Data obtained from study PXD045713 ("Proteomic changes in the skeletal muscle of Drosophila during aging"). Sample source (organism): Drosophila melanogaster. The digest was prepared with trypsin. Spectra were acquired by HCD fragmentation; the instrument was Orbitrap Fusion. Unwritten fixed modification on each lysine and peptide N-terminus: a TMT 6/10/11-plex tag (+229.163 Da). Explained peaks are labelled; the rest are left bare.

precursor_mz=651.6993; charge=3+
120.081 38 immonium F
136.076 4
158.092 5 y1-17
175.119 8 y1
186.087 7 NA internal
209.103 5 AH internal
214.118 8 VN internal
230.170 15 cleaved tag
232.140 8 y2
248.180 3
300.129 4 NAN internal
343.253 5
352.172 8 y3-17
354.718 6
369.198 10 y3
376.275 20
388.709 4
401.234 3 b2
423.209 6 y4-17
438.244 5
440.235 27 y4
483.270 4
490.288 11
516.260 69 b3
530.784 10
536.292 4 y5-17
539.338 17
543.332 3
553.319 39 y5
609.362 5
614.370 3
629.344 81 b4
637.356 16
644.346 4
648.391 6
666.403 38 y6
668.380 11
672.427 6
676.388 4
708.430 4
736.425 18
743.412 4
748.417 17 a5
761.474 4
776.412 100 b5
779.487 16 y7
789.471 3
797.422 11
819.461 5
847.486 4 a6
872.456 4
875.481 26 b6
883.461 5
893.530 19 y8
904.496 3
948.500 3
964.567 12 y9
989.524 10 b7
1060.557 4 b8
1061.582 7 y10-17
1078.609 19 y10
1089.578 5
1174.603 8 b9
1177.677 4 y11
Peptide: GNDLFVNANLLIAHGR 0.99
Formula: C84[13C]4H142N25[15N]O24; Precursor mass error: -1.7 ppm; Share of listed intensity explained: 74%; Source protein: ATP-binding cassette sub-family F member 1 (Dmel\CG1703, Q9VYW4); Residues: 363-378; Neutral mass: 1952.076 Da